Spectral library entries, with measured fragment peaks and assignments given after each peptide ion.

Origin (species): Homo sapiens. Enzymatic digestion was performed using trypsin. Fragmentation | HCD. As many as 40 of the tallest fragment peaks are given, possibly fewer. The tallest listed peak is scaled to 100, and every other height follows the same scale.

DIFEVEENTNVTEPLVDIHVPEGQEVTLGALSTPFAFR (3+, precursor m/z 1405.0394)
1919.991 ... 100% [y18]
505.230 ... 100% [b4]
277.118 ... 79% [int FE]
376.187 ... 69% [b3]
1066.568 ... 63% [y10]
637.347 ... 58% [y5]
229.118 ... 52% [b2]
1347.228 ... 51% [y25^2+]
201.124 ... 48% [a2]
825.426 ... 42% [y7]
774.452 ... 39%
604.299 ... 36% [b5]
120.081 ... 31% [immonium F]
938.508 ... 27% [y8]
738.398 ... 26% [y6]
1280.700 ... 26% [y12]
675.384 ... 25% [int PLVDIH]
733.339 ... 23% [b6]
1290.579 ... 23% [b11]
1192.619 ... 23% [y22^2+]
1462.272 ... 22% [y27^2+]
1004.542 ... 20%
366.178 ... 20% [int DIH]
465.246 ... 18% [int VDIH]
862.380 ... 18% [b7]
425.239 ... 17% [int PLVD]
1676.873 ... 16% [y16-17]
1179.651 ... 16% [y11]
477.235 ... 16% [a4]
1805.907 ... 16% [y17-17]
331.166 ... 13%
1135.103 ... 12% [y21^2+]
1010.549 ... 12% [y9 isotope]
1077.470 ... 12% [b9]
1078.528 ... 12%
358.161 ... 12% [int EVE]
1079.068 ... 11%
1009.548 ... 11% [y9]
1512.294 ... 11%
1568.823 ... 11% [y29^2+]
How sure: confident

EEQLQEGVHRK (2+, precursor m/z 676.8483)
667.840 ... 100% [precursor-18^2+]
369.141 ... 69% [b3-18]
853.462 ... 60% [y7]
596.360 ... 56% [y5]
725.408 ... 46% [y6]
387.151 ... 39% [b3]
966.549 ... 35% [y8]
440.271 ... 25% [y3]
539.296 ... 25% [y9-17^2+]
659.330 ... 24%
612.337 ... 24%
603.793 ... 21% [b10^2+]
303.213 ... 20% [y2]
548.307 ... 18%
836.433 ... 12% [y7-17]
547.805 ... 11% [y9^2+]
658.833 ... 9%
241.082 ... 9% [b2-18]
258.108 ... 9% [int EQ]
612.808 ... 8%
678.930 ... 8%
587.964 ... 8%
483.778 ... 8% [y8^2+]
900.709 ... 8%
1094.603 ... 7% [y9]
500.231 ... 7% [b4]
594.789 ... 7% [b10-18^2+]
231.098 ... 7% [a2]
1120.698 ... 7%
482.226 ... 7% [b4-18]
259.092 ... 6% [b2]
674.749 ... 6%
255.017 ... 6%
529.849 ... 6%
539.005 ... 6%
528.937 ... 6%
175.118 ... 5%
231.015 ... 5%
250.988 ... 5%
256.016 ... 4%
How sure: confident